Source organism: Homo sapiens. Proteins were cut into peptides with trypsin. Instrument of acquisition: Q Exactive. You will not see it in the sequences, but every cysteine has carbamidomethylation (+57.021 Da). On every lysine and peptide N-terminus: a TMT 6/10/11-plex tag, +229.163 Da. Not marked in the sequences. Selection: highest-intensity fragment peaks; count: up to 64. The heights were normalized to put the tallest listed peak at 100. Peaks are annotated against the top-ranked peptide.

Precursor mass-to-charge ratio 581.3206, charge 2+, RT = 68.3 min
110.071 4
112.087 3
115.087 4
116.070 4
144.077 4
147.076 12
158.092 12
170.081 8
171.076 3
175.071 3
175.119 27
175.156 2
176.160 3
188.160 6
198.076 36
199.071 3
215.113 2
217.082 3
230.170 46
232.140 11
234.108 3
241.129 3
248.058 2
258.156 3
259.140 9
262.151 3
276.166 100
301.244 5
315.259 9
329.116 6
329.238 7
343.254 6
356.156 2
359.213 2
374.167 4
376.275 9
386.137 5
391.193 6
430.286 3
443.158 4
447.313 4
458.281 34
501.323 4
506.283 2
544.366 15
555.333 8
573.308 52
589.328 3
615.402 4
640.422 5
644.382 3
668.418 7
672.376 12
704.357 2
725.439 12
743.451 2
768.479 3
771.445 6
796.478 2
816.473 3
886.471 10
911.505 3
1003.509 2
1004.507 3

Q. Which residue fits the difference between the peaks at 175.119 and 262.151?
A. Subtraction gives 87.032, which matches the residue mass of serine (S) (87.032).

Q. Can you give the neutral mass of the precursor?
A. M = (m/z − 1.00728) × 2 = 1160.627 Da.

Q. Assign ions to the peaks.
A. {"175.119": "y1 +R", "262.151": "y2 +S", "589.328": "y5 +VID", "704.357": "y6 +D", "343.254": "b1 +I", "458.281": "b2 +D", "573.308": "b3 +D", "672.376": "b4 +V", "158.092": "y1-NH3", "315.259": "a1", "430.286": "a2", "644.382": "a4", "112.087": "Imm-R-NH3", "230.170": "tag ion"}

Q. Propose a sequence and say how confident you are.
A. IDDVIDSR
Conf.: probable, 95%

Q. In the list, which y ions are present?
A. y1, y2, y5 and y6.

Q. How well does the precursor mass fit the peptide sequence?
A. Theoretical m/z = 581.3193, thus error = +2.3 ppm.

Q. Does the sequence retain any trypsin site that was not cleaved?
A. Zero missed sites.

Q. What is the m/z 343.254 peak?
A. m/z 343.254: b1, the first residue (I), charge 1+.